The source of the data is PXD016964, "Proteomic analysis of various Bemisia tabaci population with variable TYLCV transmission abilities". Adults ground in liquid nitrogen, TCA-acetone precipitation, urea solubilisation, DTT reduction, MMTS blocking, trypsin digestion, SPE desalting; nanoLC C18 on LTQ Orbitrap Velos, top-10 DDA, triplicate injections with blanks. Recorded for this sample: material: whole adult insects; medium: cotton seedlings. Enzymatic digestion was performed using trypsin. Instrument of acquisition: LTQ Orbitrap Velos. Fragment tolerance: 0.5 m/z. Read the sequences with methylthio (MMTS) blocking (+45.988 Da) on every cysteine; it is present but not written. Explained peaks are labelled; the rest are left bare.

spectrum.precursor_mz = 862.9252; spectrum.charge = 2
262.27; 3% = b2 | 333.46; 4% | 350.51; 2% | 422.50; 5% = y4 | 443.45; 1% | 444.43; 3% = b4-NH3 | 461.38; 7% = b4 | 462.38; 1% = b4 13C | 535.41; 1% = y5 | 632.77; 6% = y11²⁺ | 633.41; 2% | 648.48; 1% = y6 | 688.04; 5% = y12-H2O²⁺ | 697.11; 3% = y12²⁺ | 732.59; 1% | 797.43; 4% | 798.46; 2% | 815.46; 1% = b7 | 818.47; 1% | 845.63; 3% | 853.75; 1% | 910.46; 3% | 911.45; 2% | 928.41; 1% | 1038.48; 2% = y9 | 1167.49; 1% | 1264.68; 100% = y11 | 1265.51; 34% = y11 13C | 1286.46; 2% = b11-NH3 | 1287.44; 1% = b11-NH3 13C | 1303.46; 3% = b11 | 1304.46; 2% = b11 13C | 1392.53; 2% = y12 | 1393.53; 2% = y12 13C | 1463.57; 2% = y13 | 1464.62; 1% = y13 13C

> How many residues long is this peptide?
Its length is 15 residues.

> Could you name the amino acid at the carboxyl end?
Lysine (K)

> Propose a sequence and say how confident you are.
1) FNAQPEQLCLIFAGK (confidence 0.99)

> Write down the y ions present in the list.
y4, y5, y6, y9, y11, y12 and y13.

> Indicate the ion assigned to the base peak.
The ion y11 gives the peak at m/z 1264.68; it corresponds to the last 11 residues (PEQLCLIFAGK), charge 1+.

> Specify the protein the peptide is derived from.
Ubiquilin-like protein (BEMITA_LOCUS1049, A0A9P0EXU4), residues 156 to 170.

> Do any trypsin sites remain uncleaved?
No, none.